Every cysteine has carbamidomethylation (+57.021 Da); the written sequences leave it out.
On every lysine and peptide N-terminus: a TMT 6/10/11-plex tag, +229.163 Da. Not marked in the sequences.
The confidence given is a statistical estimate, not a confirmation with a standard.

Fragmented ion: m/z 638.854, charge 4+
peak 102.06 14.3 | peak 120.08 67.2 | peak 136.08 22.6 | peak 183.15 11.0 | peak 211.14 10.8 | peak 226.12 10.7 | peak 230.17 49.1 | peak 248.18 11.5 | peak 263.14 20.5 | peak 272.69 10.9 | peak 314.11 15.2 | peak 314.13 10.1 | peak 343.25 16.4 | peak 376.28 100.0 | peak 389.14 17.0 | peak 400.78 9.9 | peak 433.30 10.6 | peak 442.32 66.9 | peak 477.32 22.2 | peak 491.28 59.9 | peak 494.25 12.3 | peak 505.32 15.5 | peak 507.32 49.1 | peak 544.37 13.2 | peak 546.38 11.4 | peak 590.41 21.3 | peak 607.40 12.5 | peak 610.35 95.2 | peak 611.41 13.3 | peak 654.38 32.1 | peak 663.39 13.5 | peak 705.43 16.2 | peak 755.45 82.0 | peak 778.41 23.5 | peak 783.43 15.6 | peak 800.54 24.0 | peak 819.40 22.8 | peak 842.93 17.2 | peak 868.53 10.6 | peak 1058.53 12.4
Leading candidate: LVPTDIEDDKGQEFMK, probability 0.99
Modified residues: only the fixed ones | Chemical formula: C105[13C]12H189N22[15N]3O35S | Calculated mass: 2551.3812 Da | Backbone bonds with an ion: 10 of 15 | Protein match: DNA gyrase subunit B (gyrB, A0A6P1ZNB8) | Taxon: Oceanidesulfovibrio marinus | Order not shown by the fragments: P3-D5, K10-Q12
Fragment assignments: {"y1+": 376.28, "y2+": 507.32, "y3+": 654.38, "y4+": 783.43, "y7++": 663.39, "y9++": 778.41, "y10++": 842.93, "b1+": 343.25, "b2+": 442.32, "b5+": 755.45, "b6+": 868.53, "int PTD": 314.13, "immonium E": 102.06, "immonium F": 120.08, "cleaved tag": 230.17}

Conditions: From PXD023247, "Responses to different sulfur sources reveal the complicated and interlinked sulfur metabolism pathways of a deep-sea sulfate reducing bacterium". Source species: Oceanidesulfovibrio marinus. Experimental condition: run type: fraction series; strain: CS1; material: cells. Digestion: trypsin. Precursors were fragmented using HCD; instrument: Q Exactive Plus.